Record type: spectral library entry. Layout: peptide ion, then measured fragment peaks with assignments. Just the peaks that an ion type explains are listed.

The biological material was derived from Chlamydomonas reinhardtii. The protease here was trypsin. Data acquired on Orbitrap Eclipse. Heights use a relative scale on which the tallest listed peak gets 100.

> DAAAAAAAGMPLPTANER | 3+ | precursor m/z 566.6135
159.0764: 12 a2
175.1189: 3 y1
183.1490: 13 int PL-CO
187.0712: 16 b2
199.1076: 2 int PT
200.1029: 3 int AAG
211.1442: 9 int PL
214.1185: 5 int AAA
258.1080: 21 b3
285.1559: 6 int AAAA
329.1452: 16 b4
331.1430: 3 int AAGM
335.6608: 3 y6-NH3++
344.1743: 34 y6++
357.1586: 2 int AGMP
382.1723: 3 b5-H2O
400.1828: 11 b5
449.2431: 20 y8++
453.2090: 2 b6-H2O
471.2199: 10 b6
489.2417: 6 y4
514.7628: 3 y9++
542.2572: 9 b7
578.7917: 2 y11++
590.2891: 9 y5
613.2941: 6 b8
652.3056: 4 b9-H2O
669.3312: 5 y6-H2O
670.3153: 28 b9
687.3417: 100 y6
800.4252: 6 y7
801.3553: 11 b10
879.4672: 5 y8-H2O
897.4777: 75 y8
1028.5175: 2 y9
1085.5398: 6 y10
1156.5769: 3 y11
P(correct): 99%